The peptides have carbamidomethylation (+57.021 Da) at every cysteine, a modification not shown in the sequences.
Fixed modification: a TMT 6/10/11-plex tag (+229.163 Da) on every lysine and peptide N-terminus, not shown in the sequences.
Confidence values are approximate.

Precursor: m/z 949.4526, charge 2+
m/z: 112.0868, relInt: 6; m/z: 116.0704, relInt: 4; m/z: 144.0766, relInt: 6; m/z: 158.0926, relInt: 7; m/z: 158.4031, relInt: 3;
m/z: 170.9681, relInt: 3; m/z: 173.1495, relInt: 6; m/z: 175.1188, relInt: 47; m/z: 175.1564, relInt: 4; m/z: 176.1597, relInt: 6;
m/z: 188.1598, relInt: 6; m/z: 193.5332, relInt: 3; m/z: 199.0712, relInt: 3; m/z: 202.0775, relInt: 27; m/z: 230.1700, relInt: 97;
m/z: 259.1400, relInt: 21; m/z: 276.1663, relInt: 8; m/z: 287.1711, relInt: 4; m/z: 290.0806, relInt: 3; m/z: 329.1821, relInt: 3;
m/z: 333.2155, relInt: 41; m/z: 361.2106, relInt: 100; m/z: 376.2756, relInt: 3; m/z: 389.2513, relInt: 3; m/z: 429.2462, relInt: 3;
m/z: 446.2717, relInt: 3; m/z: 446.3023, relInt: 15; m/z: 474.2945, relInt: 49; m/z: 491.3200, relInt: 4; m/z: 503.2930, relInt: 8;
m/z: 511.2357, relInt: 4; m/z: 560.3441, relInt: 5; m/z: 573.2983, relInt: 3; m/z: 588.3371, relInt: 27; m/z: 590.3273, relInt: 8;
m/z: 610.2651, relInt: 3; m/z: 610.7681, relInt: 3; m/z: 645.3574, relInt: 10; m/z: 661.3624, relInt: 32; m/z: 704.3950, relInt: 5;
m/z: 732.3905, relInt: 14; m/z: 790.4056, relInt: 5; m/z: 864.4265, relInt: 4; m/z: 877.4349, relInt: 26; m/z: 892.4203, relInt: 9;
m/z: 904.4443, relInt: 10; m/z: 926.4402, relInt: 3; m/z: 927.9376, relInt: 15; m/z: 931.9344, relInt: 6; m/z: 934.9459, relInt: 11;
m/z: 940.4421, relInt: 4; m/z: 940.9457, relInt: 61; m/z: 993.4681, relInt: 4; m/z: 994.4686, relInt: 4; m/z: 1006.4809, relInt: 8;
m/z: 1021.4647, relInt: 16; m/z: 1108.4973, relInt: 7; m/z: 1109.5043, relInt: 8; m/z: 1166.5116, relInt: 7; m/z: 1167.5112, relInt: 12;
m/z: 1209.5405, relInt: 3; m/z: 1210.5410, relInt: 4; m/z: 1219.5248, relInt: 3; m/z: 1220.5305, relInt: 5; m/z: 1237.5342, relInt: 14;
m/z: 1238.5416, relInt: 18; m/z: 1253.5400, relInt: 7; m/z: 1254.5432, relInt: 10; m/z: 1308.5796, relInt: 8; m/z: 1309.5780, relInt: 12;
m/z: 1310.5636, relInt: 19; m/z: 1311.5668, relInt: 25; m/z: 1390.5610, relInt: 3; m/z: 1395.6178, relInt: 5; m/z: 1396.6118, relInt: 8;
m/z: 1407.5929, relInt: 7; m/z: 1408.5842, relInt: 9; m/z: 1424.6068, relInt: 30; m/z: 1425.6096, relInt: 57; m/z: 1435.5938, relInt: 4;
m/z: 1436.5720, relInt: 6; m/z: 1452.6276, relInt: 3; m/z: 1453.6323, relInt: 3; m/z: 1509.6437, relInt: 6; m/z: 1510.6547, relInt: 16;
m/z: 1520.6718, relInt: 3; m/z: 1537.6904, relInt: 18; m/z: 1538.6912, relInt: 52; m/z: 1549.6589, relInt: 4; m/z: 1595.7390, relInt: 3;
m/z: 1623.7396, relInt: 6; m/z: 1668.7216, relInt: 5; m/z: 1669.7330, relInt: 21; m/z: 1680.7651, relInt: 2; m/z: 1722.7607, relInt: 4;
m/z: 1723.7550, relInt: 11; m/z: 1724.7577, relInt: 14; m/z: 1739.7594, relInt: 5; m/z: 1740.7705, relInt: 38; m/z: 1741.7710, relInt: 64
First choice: MINGSCESEASGGITR
Conf.: very strong
Calculated mass: 1896.8873 Da
Precursor error: +1.8 ppm
Cleavages seen: 15 of 15
From protein: nicotinate-nucleotide diphosphorylase (carboxylating) (nadC, A0A411DR94)
Protein positions: 237-252
Annotated peaks: 175.12 y1, 276.17 y2, 389.25 y3, 446.27 y4, 503.29 y5, 590.33 y6, 661.36 y7, 790.41 y8, 877.43 y9, 1006.48 y10, 1166.51 y11, 1253.54 y12, 1310.56 y13, 1424.61 y14, 1537.69 y15, 361.21 b1, 474.29 b2, 588.34 b3, 645.36 b4, 732.39 b5, 892.42 b6, 1021.46 b7, 1108.50 b8, 1237.53 b9, 1308.58 b10, 1395.62 b11, 1452.63 b12, 1509.64 b13, 158.09 y1-NH3, 259.14 y2-NH3, 429.25 y4-NH3, 573.30 y6-NH3, 1520.67 y15-NH3, 1219.52 b9-H2O, 1435.59 b12-NH3, 333.22 a1, 446.30 a2, 560.34 a3, 704.40 a5, 864.43 a6, 993.47 a7, 1209.54 a9, 940.44 prec-H2O(2+), 940.95 prec-NH3(2+), 290.08 int(CE), 329.18 int(GGIT), 112.09 Imm-R-NH3, 230.17 whole tag, 994.47 a7 isotope, 1109.50 b8 isotope, 1210.54 a9 isotope, 1220.53 b9-H2O isotope, 1238.54 b9 isotope, 1254.54 y12 isotope, 1309.58 b10 isotope, 1311.57 y13 isotope, 1396.61 b11 isotope, 1453.63 b12 isotope

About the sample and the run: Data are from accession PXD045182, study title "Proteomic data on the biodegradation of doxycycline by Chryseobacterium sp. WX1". Source species: Chryseobacterium sp. P567. The sample: strain: WX1; material: cells; time: 24 h; medium: doxycycline degradation medium. Protein digestion was performed with trypsin. Spectra were acquired by HCD fragmentation; the instrument was Orbitrap Exploris 480.